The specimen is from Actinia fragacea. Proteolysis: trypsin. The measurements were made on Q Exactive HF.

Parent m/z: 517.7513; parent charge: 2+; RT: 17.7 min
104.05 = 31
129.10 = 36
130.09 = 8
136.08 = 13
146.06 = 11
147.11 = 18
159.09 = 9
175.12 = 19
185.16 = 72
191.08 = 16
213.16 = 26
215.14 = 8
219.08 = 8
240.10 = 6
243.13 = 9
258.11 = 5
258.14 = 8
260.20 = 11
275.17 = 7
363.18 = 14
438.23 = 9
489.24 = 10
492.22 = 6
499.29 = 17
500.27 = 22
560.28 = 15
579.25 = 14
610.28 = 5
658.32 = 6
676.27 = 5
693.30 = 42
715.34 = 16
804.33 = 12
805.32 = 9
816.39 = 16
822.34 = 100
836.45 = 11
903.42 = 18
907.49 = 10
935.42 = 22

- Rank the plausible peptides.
  VLENSEGMR
Reliability: 99%
Alternative assignments: none found

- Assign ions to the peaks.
  175.12 (y1); 363.18 (y3); 492.22 (y4); 579.25 (y5); 693.30 (y6); 822.34 (y7); 935.42 (y8); 213.16 (b2); 676.27 (y6-17); 804.33 (y7-18); 805.32 (y7-17); 438.23 (b4-18); 185.16 (a2); 215.14 (internal-LE-28); 243.13 (internal-LE); 104.05 (M immonium)